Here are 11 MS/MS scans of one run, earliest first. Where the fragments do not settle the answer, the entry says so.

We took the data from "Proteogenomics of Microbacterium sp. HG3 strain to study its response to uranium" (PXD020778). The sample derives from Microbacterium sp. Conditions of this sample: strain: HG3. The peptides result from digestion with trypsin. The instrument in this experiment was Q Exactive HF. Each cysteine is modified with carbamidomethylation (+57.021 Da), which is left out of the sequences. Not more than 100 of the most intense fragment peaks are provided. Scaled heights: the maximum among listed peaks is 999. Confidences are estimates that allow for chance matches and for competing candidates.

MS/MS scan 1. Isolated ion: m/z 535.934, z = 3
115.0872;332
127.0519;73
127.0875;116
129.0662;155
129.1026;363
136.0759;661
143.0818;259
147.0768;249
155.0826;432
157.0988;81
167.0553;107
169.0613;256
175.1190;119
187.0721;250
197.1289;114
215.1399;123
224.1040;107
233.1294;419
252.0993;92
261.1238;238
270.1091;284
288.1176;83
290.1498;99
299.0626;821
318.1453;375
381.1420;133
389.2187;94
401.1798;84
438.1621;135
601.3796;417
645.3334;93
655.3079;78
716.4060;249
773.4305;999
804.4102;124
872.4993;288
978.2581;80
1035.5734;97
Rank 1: EGTEGPYVGN(+0.98)GGAIRK [90%]
Monoisotopic mass: 1604.7794 Da | Share of listed intensity explained: 48%
Fragment assignments:
y1-H2O 129.1026
immonium Y 136.0759
b2-H2O 169.0613
b2 187.0721
b3-H2O 270.1091
b3 288.1176
GPY internal 318.1453
y6 601.3796
y7 716.4060
y8 773.4305
y9 872.4993
y10 1035.5734

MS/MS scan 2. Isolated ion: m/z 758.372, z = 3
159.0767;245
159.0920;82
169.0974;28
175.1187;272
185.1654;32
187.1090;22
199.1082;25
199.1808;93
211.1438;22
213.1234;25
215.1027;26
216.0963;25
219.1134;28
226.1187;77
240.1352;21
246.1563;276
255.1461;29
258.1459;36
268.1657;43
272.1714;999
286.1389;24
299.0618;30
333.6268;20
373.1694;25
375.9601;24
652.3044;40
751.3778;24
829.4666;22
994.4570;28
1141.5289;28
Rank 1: SAVDATHDFLAEADRNAIEAR as its M+1 isotope [90%]
Monoisotopic mass: 2271.0880 Da | Share of listed intensity explained: 34%
Fragment assignments:
b2 159.0767
y1 175.1187
b3-H2O 240.1352
y2 246.1563
b3 258.1459
AVD internal 286.1389
b4 373.1694
y7 829.4666

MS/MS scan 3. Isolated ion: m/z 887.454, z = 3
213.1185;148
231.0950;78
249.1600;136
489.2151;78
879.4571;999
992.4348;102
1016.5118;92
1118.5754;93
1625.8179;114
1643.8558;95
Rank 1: GLPEDLLRQDEYLTHPVFHSHR as its M+1 isotope [60%]
Fragment assignments:
y7 879.4571
y8 1016.5118
b14-H2O 1625.8179
b14 1643.8558

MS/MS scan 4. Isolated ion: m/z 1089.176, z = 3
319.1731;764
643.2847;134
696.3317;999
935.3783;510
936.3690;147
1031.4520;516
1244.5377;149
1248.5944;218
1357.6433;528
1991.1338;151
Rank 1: SSDSETRGDVTLPAYRGDIVNGYDFTEGSR as its M+1 isotope [60%]
Fragment assignments:
y3 319.1731
y6 696.3317
b9 935.3783
y9 1031.4520
y11 1244.5377
b12 1248.5944
y12 1357.6433

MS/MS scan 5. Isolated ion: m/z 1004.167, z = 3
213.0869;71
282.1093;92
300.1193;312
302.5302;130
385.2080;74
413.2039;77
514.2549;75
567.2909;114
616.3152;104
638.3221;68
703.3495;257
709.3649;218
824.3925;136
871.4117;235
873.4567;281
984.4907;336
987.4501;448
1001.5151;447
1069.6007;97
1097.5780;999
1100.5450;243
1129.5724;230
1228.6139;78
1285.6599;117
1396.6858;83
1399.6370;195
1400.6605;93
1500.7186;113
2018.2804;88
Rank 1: RIQCTPDLLPSDITGNQIYDAATGSFR as its M+1 isotope [95%]
Monoisotopic mass: 3008.4662 Da | Share of listed intensity explained: 67%
Fragment assignments:
PD internal 213.0869
PSD-H2O internal 282.1093
PSD internal 300.1193
LPSD internal 413.2039
PSDIT internal 514.2549
y5 567.2909
y6 638.3221
y7 709.3649
y8 824.3925
b7 871.4117
b8 984.4907
y9 987.4501
b9 1097.5780
y10 1100.5450
y11 1228.6139
b12 1396.6858
y13 1399.6370
y14 1500.7186

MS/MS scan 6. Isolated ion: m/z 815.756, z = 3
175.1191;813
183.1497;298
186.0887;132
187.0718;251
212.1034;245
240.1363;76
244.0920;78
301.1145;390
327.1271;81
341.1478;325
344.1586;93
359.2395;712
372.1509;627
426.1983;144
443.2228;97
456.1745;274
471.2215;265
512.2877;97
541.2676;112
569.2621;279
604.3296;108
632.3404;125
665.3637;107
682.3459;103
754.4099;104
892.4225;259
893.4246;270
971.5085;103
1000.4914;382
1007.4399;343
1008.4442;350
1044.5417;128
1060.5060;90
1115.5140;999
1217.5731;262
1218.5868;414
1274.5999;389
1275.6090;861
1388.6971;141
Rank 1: RAGNIIEMDDLREWLGTDALR as its M+1 isotope [90%]
Monoisotopic mass: 2443.2278 Da | Share of listed intensity explained: 31%
Fragment assignments:
y1 175.1191
y3 359.2395
b5 512.2877
y6 632.3404
y11++ 665.3637
b7 754.4099
b9 1000.4914
b10 1115.5140

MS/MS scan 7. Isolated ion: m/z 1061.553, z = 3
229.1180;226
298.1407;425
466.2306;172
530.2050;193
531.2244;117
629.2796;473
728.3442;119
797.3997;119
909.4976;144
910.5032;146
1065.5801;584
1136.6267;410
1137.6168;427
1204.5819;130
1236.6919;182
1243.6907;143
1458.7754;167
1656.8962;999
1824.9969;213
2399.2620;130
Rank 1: DIADDVVLGDFKDKEGDIVAGVIQQGPNPR as its M+2 isotope [60%]
Fragment assignments:
b2 229.1180
b5 530.2050
b6 629.2796
b7 728.3442
y8 909.4976
y8 isotope 910.5032
y10 1065.5801
y11 1136.6267

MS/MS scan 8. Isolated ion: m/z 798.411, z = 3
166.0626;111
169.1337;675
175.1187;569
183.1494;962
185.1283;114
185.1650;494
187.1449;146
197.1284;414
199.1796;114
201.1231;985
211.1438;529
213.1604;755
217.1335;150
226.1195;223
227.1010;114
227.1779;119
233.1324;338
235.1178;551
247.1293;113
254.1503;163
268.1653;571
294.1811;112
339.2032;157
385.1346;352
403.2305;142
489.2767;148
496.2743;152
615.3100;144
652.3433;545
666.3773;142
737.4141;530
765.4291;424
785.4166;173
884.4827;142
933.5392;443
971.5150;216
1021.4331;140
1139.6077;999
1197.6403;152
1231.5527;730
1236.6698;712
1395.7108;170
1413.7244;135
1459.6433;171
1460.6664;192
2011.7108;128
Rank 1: DLPLYNRDDELDPVAAVTTFK as its M+1 isotope [90%]
Monoisotopic mass: 2391.1958 Da | Share of listed intensity explained: 26%
Fragment assignments:
a2 201.1231
PVA internal 268.1653
y2 294.1811
PVAA internal 339.2032
y4 496.2743
y6 666.3773
y7 737.4141
y9 933.5392
b10 1231.5527
b12 1459.6433

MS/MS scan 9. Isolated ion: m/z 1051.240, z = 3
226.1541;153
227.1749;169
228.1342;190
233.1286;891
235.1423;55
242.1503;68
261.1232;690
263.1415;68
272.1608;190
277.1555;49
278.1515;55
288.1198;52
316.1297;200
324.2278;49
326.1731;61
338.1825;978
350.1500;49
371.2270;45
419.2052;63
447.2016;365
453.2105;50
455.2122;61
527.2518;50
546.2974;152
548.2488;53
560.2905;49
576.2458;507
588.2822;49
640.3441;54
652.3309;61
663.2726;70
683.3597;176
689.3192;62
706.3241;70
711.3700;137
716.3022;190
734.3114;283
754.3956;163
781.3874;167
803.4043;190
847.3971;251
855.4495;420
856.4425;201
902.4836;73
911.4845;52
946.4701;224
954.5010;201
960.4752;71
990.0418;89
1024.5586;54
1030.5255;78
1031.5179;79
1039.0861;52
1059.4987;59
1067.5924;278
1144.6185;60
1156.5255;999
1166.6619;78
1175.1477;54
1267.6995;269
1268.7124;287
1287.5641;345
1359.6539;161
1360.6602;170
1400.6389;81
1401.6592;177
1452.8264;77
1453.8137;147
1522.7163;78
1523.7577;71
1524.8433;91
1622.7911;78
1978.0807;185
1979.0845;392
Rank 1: LLPYWESAIVPDLEAGKTVLVTAHGNSLR as its M+2 isotope [99%]
Monoisotopic mass: 3148.6921 Da | Share of listed intensity explained: 23%
Fragment assignments:
b2 227.1749
b3 324.2278
y5 546.2974
y6 683.3597
y7 754.3956
y8 855.4495
y9 954.5010
b8 960.4752
y20++ 1039.0861
y10 1067.5924
y11 1166.6619
y12 1267.6995
y12 isotope 1268.7124
y14 1452.8264
y19 1978.0807
y19 isotope 1979.0845

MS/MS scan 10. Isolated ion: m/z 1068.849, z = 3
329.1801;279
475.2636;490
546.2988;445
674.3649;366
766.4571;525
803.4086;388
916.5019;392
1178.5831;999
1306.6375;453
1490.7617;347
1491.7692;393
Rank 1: GRADYMGMLGTVM(+15.99)NSLALQDFLEQAGAATR as its M+1 isotope [30%]; else GRADYMGM(+15.99)LGTVMNSLALQDFLEQAGAATR as its M+1 isotope [30%]; else GRADYM(+15.99)GMLGTVMNSLALQDFLEQAGAATR as its M+1 isotope [25%]
Same sequence; the site is what is uncertain.
Fragment assignments, taking the likeliest candidate:
y5 475.2636
y6 546.2988
y7 674.3649
y8 803.4086
y9 916.5019
y11 1178.5831
y12 1306.6375
y14 1490.7617
y14 isotope 1491.7692

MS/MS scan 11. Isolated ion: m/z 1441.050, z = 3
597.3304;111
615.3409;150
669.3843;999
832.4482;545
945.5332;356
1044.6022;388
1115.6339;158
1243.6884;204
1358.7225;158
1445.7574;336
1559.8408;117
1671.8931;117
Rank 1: TLLDTAVQQEGDEQQKTWDQAFDLLSDQAVLYPLFHR as its M+2 isotope [75%]
Fragment assignments:
b6-H2O 597.3304
b6 615.3409
y5 669.3843
y6 832.4482
y7 945.5332
y8 1044.6022
y9 1115.6339
y10 1243.6884
y11 1358.7225
y12 1445.7574